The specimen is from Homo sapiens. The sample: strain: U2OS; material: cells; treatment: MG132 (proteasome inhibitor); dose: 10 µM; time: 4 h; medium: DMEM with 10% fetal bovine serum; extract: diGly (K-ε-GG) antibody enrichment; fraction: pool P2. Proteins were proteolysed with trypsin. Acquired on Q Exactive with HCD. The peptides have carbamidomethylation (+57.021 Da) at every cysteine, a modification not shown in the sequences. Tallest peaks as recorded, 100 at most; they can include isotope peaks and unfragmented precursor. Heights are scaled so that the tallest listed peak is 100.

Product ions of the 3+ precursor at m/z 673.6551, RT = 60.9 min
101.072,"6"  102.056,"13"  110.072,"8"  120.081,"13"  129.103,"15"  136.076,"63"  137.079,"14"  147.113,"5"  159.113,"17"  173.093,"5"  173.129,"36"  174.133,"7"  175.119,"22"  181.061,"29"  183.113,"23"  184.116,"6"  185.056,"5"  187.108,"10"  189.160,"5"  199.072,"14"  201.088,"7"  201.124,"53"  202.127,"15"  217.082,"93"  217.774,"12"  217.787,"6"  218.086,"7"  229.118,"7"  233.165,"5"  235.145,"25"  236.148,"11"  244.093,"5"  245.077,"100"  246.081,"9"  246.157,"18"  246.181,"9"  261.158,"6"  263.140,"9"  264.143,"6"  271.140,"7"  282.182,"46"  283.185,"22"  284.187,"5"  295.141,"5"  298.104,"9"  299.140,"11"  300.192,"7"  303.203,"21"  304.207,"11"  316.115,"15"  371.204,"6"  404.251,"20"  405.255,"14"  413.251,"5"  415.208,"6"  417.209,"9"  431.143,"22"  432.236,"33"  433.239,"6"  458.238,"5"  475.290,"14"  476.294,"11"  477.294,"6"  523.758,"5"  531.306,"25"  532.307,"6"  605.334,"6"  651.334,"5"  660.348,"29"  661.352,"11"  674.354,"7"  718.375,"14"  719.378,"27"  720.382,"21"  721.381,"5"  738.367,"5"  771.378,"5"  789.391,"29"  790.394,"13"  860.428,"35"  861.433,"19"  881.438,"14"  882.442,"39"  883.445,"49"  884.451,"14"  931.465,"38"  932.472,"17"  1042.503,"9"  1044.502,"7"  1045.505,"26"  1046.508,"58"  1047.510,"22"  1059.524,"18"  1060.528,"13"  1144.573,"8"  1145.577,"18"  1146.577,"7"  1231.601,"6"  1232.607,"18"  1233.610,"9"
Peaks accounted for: imm Q = 101.072, imm E = 102.056, y1 = 175.119, a2 = 217.082, a2+i = 218.086, b2 = 245.077, b2+i = 246.081, y2 = 246.157, internal-QAA = 271.140, b3-H2O = 298.104, b3 = 316.115, y3-NH3 = 415.208, internal-SSK[+114.0429] = 417.209, b4 = 431.143, y3 = 432.236, y3+i = 433.239, internal-SK[+114.0429]Q = 458.238, y4 = 531.306, y4+i = 532.307, y10^2 = 651.334, y5 = 660.348, y5+i = 661.352, y12^2 = 738.367, y6-H2O = 771.378, y6 = 789.391, y6+i = 790.394, y7 = 860.428, y7+i = 861.433, y8 = 931.465, y8+i = 932.472, y9-NH3 = 1042.503, y9 = 1059.524, y9+i = 1060.528
Rank 1: DEADLSSK[+114.0429]QAAEEVWAR
Reliability: confident
Modifications: a diglycine remnant of ubiquitin on K8
Molecular formula: C84H131N25O33
Theoretical neutral mass: 2017.9341 Da
Mass error: +4.6 ppm
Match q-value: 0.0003
Organism: Homo sapiens
Neutral mass: 2017.943 Da
Order taken from the database: D1-E2